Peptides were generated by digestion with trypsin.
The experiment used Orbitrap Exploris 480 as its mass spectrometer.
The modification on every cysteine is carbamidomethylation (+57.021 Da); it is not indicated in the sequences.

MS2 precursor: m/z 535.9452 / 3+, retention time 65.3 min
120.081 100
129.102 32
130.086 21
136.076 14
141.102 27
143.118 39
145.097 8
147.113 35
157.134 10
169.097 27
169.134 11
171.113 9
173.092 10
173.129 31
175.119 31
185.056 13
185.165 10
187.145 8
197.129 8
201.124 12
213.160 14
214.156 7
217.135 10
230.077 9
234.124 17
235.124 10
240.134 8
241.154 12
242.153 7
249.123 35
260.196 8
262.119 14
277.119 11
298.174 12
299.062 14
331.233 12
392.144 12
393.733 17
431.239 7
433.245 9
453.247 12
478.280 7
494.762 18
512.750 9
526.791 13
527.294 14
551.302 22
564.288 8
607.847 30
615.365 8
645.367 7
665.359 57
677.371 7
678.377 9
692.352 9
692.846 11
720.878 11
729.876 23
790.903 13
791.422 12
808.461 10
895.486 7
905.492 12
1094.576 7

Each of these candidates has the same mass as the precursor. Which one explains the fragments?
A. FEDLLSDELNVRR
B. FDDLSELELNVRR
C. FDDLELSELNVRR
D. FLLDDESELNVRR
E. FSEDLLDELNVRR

(A)
Matched ions (b and y): 9 for A, 3 for B, 3 for C, 3 for D and 3 for E.

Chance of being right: 99%
Explained peaks:
m/z 120.081: F immonium
m/z 175.119: y1
m/z 249.123: a2
m/z 277.119: b2
m/z 392.144: b3
m/z 393.733: y6++
m/z 494.762: y8++
m/z 551.302: y9++
m/z 607.847: y10++
m/z 665.359: y11++
m/z 720.878: y12-H2O++
m/z 729.876: y12++